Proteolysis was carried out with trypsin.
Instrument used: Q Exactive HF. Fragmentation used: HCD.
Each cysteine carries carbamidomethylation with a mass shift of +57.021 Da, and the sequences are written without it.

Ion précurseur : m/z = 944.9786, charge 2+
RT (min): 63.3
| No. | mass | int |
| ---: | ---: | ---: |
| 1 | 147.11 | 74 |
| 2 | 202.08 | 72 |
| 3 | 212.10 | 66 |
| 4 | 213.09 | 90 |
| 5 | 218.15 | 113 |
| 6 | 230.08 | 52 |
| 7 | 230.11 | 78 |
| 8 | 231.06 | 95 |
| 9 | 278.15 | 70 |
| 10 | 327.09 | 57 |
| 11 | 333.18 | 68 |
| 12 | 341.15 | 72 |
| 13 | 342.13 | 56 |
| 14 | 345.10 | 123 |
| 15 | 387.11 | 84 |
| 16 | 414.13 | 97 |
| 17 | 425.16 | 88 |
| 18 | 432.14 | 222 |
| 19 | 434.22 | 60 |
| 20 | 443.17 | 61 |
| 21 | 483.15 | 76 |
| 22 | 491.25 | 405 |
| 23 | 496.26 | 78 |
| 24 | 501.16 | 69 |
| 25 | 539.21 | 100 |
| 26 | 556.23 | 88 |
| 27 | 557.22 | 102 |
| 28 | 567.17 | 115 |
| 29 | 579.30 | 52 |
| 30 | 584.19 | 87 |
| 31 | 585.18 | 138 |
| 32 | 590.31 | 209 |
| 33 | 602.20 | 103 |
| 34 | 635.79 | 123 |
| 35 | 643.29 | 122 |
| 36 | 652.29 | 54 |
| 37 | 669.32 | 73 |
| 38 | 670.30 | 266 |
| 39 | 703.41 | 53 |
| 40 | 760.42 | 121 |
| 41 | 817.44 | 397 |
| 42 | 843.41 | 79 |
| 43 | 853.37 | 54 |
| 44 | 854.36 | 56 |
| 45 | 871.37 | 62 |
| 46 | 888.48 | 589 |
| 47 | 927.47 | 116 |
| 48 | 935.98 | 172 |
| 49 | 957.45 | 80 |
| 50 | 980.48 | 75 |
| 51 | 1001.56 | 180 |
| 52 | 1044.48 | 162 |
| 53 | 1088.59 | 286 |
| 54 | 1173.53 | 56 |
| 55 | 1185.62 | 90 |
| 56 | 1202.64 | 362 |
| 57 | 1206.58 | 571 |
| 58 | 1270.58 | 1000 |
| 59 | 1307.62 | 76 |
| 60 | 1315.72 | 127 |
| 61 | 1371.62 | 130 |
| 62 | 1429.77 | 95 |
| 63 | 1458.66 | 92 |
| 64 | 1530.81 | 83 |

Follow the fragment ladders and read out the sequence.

The neutral mass calculated from the precursor m/z 944.9786 and charge 2+ is 1887.943 Da.

From the C-terminus, the y series, with water plus one proton (19.018) as its origin:
y1 147.11: +128.09 = K
y2 218.15: +71.04 = A
y3 333.18: +115.03 = D
y4 434.22: +101.04 = T
y5 491.25: +57.03 = G
y6 590.31: +99.06 = V
y8 760.42: +170.11 = a mass that would fit A + V, or G + L/I
y9 817.44: +57.02 = G
y10 888.48: +71.04 = A
y11 1001.56: +113.08 = L/I
y12 1088.59: +87.03 = S
y13 1202.64: +114.05 = N
y14 1315.72: +113.08 = L/I
y15 1429.77: +114.05 = N
y16 1530.81: +101.04 = T
From the last y ion to the intact peptide (MH+): 358.14 = a gap, not read here

From these steps alone: [358.14]TNLNSLAG[170.11]VGTDAK. Each L may be isoleucine.

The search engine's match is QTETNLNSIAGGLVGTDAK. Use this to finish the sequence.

358.14 = QTE (calculated 358.149)
170.11 = GL (calculated 170.106)
Its calculated mass is 1887.954 Da, and the precursor gives 1887.943.

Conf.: 99%
Peak annotations: 888.48 -> y10, 491.25 -> y5, 817.44 -> y9, 1202.64 -> y13, 1088.59 -> y12, 670.30 -> b6-NH3, 590.31 -> y6, 1001.56 -> y11, 935.98 -> precursor-H2O++, 1315.72 -> y14, 760.42 -> y8, 218.15 -> y2, 557.22 -> b5-NH3, 1429.77 -> y15, 1185.62 -> y13-NH3, 213.09 -> b2-NH3, 556.23 -> b5-H2O, 1530.81 -> y16, 230.11 -> b2, 147.11 -> y1, 669.32 -> b6-H2O, 341.15 -> b3-H2O, 202.08 -> NS internal, 333.18 -> y3, 212.10 -> b2-H2O, 871.37 -> b8-NH3, 443.17 -> b4-NH3, 434.22 -> y4, 342.13 -> b3-NH3
Looks chimeric with: DDNSSTPESNSLM(+15.99)AFMK/2 at m/z 945.40, with 231.06 -> b2, 278.15 -> y2, 432.14 -> b4, 496.26 -> y4, 643.29 -> y5, 843.41 -> y7, 957.45 -> y8, 1044.48 -> y9, 1173.53 -> y10, 1270.58 -> y11, 1371.62 -> y12, 1458.66 -> y13